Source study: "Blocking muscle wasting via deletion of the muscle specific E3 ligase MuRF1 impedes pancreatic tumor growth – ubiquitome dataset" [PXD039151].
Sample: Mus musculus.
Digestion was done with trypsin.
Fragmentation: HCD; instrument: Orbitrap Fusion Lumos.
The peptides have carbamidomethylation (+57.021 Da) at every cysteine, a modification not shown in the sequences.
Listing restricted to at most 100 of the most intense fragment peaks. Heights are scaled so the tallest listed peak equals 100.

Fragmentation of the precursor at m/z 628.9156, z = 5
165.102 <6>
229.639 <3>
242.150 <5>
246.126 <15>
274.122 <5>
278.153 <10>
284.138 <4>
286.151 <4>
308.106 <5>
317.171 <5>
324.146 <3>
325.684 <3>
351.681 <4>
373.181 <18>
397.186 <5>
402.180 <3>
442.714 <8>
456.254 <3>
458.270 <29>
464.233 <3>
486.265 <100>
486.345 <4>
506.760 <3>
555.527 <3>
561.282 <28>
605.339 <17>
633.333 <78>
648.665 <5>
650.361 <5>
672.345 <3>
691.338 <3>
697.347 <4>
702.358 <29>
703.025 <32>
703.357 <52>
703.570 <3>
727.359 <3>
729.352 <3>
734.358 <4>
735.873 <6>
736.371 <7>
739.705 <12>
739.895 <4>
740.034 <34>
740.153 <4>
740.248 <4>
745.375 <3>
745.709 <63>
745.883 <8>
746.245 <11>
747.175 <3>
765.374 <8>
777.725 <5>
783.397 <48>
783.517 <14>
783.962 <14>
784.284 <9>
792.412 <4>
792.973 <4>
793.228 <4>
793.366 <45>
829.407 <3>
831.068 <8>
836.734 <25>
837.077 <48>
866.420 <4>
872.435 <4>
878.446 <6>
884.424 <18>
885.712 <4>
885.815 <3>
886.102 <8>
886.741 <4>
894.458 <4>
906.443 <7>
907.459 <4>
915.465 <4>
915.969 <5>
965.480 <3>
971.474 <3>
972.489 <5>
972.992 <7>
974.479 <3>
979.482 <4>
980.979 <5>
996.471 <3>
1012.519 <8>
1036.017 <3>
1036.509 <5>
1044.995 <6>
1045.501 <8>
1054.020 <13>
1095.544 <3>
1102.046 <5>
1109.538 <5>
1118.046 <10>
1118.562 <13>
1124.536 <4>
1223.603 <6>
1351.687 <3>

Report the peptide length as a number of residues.
The peptide is 24 residues long.

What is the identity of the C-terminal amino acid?
K (lysine).

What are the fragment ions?
y2 at 278.153, y3 at 464.233, y4 at 561.282, y6 at 884.424, y6(2+) at 442.714, y7 at 1012.519, y7(2+) at 506.760, y14(2+) at 915.465, y15(2+) at 972.489, y15(3+) at 648.665, y16(2+) at 1054.020, y16(3+) at 703.025, y17(2+) at 1118.046, y17(3+) at 745.709, y18(3+) at 783.397, y19(3+) at 836.734, b2 at 286.151, b3 at 373.181, b4 at 486.265, b5 at 633.333, b5(2+) at 317.171, b6 at 793.366, b6(2+) at 397.186, b7 at 906.443, y16-NH3(2+) at 1045.501, y17-NH3(2+) at 1109.538, a4 at 458.270, a5 at 605.339, a7 at 878.446, int(IQ) at 242.150, int(CI-CO) at 246.126, int(CI) at 274.122, int(WP) at 284.138, int(FC) at 308.106, int(HW) at 324.146, int(CIQ) at 402.180, y16(3+)+i at 703.357, y14(2+)+i at 915.969, y15(2+)+i at 972.992

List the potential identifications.
1. RESIFCIQYNVRAFMNVKHWPWMK | confident, 99%

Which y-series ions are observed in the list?
y2, y3, y4, y6, y7, y14, y15, y16, y17, y18 and y19.

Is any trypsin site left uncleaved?
3, C-terminal to R1, R12 and K18.

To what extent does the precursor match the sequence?
m/z (calc) = 628.9165; error = -1.4 ppm.

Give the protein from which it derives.
Myosin-4 (Myh4, Q5SX39), residues 812 to 835; the same sequence is also encoded elsewhere (other genes: 2).